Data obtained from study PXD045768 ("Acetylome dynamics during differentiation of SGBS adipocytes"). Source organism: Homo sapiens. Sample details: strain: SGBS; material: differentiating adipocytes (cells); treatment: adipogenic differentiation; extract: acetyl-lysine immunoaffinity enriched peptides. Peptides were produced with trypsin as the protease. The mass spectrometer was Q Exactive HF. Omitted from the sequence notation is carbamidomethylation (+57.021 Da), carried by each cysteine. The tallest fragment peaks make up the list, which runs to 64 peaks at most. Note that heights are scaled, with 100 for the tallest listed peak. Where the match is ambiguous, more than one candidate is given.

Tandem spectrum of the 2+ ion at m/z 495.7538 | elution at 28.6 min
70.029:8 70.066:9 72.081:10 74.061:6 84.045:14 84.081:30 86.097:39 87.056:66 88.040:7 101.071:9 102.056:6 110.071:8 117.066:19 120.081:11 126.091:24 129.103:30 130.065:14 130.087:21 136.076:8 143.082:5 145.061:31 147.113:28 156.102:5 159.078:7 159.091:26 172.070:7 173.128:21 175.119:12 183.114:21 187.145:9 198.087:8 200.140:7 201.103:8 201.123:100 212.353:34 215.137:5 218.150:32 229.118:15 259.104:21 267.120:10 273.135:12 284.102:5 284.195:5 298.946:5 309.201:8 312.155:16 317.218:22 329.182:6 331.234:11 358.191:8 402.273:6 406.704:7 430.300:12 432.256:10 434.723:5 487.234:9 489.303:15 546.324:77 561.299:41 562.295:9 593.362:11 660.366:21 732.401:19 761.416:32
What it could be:
* SGNWGSAIAK (near certain, 99%)
PTMs: none
Formula: C43H67N13O14
Monoisotopic mass: 989.4930 Da
Precursor error: +0.0 ppm
Bond coverage: 8 of 9
Species: Homo sapiens
Observed mass: 989.493 Da
Peptide ends: one end was not made by the enzyme
Order taken from the database: S1-G2
Explained peaks: 84.08 (immonium K-NH3), 86.10 (immonium L/I), 87.06 (immonium N), 117.07 (a2), 129.10 (y1-H2O), 130.09 (y1-NH3), 145.06 (b2), 147.11 (y1), 159.08 (int(SA)), 159.09 (immonium W), 172.07 (int(GN)), 200.14 (y2-H2O), 201.12 (y2-NH3), 218.15 (y2), 259.10 (b3), 329.18 (int(GSAI)), 331.23 (y3), 358.19 (y7-NH3^2), 402.27 (y4), 489.30 (y5), 546.32 (y6), 732.40 (y7)